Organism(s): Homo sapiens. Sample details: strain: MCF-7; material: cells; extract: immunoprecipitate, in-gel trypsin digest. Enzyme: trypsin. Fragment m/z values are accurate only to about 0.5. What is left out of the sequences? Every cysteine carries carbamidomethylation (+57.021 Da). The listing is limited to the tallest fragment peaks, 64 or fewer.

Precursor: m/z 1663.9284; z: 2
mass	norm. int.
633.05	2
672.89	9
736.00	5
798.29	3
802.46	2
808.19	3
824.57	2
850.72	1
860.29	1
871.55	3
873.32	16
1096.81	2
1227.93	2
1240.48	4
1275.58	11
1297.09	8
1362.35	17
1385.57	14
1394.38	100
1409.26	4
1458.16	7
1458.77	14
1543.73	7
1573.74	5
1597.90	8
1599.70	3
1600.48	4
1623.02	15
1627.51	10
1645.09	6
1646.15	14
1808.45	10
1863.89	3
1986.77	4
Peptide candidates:
#1 QGLLGAPPAM(+15.99)PLLNGPALSTALLQLALQTQGQK	probable, 90%
Modifications: oxidation on M10
Formula: C148H252N40O44S
Calculated monoisotopic mass: 3325.8432 Da
Backbone bonds with an ion: 8 of 32
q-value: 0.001
Observed mass: 3325.842 Da
Fragment assignments:
y7: 802.46
y8: 873.32
b13: 1275.58
y25^2: 1297.09
y27^2: 1394.38
y29^2: 1458.77
b16: 1543.73
y15: 1599.70
y18-17: 1863.89